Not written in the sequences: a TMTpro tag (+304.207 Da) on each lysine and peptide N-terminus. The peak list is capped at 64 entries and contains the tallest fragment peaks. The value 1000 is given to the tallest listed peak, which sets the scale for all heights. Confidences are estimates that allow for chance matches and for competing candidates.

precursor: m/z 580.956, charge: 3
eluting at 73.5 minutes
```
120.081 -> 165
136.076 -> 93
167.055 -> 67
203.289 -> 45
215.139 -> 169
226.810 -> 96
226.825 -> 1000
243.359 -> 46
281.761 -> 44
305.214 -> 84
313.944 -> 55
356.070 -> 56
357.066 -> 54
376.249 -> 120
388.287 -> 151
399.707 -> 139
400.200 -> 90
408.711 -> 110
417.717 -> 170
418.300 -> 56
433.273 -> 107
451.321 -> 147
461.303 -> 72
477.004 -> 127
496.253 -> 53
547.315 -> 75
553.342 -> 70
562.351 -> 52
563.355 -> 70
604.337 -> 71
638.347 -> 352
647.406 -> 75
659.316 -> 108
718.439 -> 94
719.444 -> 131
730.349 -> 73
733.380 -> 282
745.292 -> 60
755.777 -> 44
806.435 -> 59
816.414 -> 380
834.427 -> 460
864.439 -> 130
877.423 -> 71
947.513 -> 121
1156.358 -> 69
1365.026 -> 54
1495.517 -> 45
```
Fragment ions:
ion	m/z
y4	496.25
y5 +Y	659.32
y6 +A	730.35
y7 +F	877.42
b1 +A	376.25
b3 +FD	638.35
b5 +PE	864.44
F immonium	120.08
Y immonium	136.08
tag ion	305.21
Proposed sequence: AFDPEFAYTYGR
Certainty: 0.99
Mods: only the fixed ones; Elemental formula: C76[13C]7H114N16[15N]2O23; Matched intensity: 20%; Bond coverage: 6 of 11; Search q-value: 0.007; Protein: Fido domain-containing protein (Bd2033, Q6MLH7); Location: 688-699; Species: Bdellovibrio bacteriovorus

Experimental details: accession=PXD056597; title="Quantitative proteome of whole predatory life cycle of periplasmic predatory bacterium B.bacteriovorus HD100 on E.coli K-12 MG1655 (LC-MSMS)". The sample was taken from Bdellovibrio bacteriovorus HD100. Protease for the digest: trypsin. What were the spectra measured on? Orbitrap Fusion Lumos.